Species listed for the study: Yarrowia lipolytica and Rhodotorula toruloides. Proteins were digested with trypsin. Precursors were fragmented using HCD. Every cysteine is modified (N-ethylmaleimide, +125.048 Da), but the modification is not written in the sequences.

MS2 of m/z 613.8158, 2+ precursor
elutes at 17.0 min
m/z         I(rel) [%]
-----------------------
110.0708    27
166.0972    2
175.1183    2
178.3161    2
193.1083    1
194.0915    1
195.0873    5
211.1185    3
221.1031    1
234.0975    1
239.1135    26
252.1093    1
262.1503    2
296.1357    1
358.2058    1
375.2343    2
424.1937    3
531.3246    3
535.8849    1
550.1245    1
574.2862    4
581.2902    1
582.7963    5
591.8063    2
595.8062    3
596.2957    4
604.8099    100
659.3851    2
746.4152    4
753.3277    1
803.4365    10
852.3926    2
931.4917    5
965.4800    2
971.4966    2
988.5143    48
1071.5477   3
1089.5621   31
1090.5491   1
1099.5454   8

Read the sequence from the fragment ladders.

From precursor m/z 613.8158 and charge 2+, the neutral mass comes to 1225.617 Da.

y ladder (C-terminus first), start = water + proton (19.018):
y1 175.1183: +156.1005 = R
y2 262.1503: +87.0320 = S
y3 375.2343: +113.0840 = L/I
y ion 531.3246: +156.0903 = a gap, perhaps R, or G + V
y ion 659.3851: +128.0605 = Q
y ion 746.4152: +87.0301 = S
y ion 803.4365: +57.0213 = G
y ion 931.4917: +128.0552 = Q
y ion 988.5143: +57.0226 = G
y ion 1089.5621: +101.0478 = T
Taking the last y ion from MH+ leaves 137.06 = H

b ions, from the N-terminus, starting at a proton (1.007):
b2 239.1135: +238.1062 = a gap, perhaps H + T
b3 296.1357: +57.0222 = G
b4 424.1937: +128.0580 = Q
b ion 753.3277: +329.1340 = a stretch of undetermined residues
b ion 852.3926: +99.0649 = V
b ion 965.4800: +113.0874 = L/I
From the last b ion up to MH+ less water: 243.13 = a gap, perhaps D + K, or R + S

Given the precursor mass, the b ion at 753.3277 and the y ion at 531.3246 break bonds that are 57.02 apart: G

Matched to HTGQGSQGVLSR, 1225.616 Da calc. Caveat: nothing in these steps tells L from I.

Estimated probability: 99%
Ion assignments:
  110.07 H immonium
  175.12 y1
  211.12 a2
  221.10 b2-H2O
  239.11 b2
  262.15 y2
  296.14 b3
  358.21 y3-NH3
  375.23 y3
  424.19 b4
  531.32 y5
  604.81 parent-H2O++
  659.39 y6
  746.42 y7
  753.33 b8
  803.44 y8
  852.39 b9
  931.49 y9
  965.48 b10
  971.50 y10-NH3
  988.51 y10
  1071.55 y11-H2O
  1089.56 y11